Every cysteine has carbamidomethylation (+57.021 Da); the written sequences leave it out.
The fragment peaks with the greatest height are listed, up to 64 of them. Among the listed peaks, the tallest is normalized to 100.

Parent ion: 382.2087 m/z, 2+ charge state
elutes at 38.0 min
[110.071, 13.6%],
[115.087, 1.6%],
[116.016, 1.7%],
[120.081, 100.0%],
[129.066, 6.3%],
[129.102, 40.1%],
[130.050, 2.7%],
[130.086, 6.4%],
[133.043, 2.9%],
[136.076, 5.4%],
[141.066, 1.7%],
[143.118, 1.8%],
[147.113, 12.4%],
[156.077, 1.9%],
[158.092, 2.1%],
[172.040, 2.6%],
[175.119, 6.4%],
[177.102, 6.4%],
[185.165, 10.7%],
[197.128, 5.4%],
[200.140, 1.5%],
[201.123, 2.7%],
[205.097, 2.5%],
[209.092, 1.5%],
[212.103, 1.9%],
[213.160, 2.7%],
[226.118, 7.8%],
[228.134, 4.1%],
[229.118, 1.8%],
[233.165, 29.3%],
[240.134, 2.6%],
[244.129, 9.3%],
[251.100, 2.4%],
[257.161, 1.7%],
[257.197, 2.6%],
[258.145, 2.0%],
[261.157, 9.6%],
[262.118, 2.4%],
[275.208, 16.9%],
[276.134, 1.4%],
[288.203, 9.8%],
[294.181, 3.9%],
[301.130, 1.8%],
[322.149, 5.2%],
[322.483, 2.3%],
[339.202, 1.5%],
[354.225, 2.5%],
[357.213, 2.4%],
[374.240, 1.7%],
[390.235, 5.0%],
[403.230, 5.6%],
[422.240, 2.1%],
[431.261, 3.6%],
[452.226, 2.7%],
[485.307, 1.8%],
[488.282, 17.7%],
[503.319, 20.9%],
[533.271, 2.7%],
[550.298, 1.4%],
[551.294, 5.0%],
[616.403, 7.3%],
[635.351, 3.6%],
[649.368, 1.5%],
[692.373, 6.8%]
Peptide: AGFGGLNK - 99%
Chemical formula: C34H54N10O10 | Calculated monoisotopic mass: 762.4024 Da | Precursor error: +0.5 ppm | Share of listed intensity explained: 50% | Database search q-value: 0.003 | From protein: Vesicle amine transport 1 like (VAT1L, F6RA71) | Residues: 149-156 | Taxon: Bos taurus | Neutral mass: 762.403 Da | Termini: one end was not made by the enzyme | Stretches of unproven order: none
Peaks accounted for: 147.113: y1; 261.157: y2; 374.240: y3; 431.261: y4; 488.282: y5; 635.351: y6; 692.373: y7; 129.066: b2; 276.134: b3; 129.102: y1-H2O; 130.086: y1-NH3; 244.129: y2-NH3; 357.213: y3-NH3; 228.134: int. GGL; 262.118: int. GFG; 120.081: immonium F

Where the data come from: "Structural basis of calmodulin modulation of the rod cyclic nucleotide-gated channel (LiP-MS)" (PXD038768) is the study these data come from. The sample was obtained from Bos taurus. Conditions of this sample: material: rod outer segment membranes. Peptides were generated by digestion with trypsin. Acquisition: HCD on Orbitrap Exploris 480.